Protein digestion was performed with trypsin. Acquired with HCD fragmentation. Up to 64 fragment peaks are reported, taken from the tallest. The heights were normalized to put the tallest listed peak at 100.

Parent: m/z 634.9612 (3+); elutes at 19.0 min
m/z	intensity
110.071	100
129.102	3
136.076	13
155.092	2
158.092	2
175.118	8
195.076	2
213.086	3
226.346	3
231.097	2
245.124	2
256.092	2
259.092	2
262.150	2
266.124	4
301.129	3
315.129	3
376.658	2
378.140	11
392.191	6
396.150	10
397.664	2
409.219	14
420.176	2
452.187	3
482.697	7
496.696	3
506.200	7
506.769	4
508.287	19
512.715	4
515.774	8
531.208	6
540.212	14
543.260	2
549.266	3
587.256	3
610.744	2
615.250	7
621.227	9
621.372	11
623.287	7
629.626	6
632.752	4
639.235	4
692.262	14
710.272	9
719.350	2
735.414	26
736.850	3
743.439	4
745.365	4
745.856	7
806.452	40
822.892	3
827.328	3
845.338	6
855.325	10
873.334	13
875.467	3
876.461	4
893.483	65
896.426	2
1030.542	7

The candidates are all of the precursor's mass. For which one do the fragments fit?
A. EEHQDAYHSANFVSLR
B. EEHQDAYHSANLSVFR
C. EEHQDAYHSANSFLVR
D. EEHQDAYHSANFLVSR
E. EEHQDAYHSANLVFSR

The answer is E, EEHQDAYHSANLVFSR.

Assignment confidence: 99%
Ions assigned: 110.071 imm(H) | 136.076 imm(Y) | 158.092 y1-NH3 | 175.118 y1 | 231.097 a2 | 245.124 y2-NH3 | 259.092 b2 | 262.150 y2 | 266.124 internal HQ | 301.129 internal YH | 315.129 internal QDA | 378.140 b3-H2O | 392.191 y3-NH3 | 396.150 b3 | 409.219 y3 | 452.187 internal HQDA | 496.696 b8-H2O^2 | 506.200 b4-H2O | 506.769 y9-H2O^2 | 508.287 y4 | 515.774 y9^2 | 540.212 b9-H2O^2 | 621.227 b5-H2O | 621.372 y5 | 632.752 b11-H2O^2 | 639.235 b5 | 692.262 b6-H2O | 710.272 b6 | 735.414 y6 | 745.365 y13-H2O^2 | 745.856 y13-NH3^2 | 806.452 y7 | 822.892 y14^2 | 845.338 a7 | 855.325 b7-H2O | 873.334 b7 | 875.467 y8-H2O | 876.461 y8-NH3 | 893.483 y8 | 1030.542 y9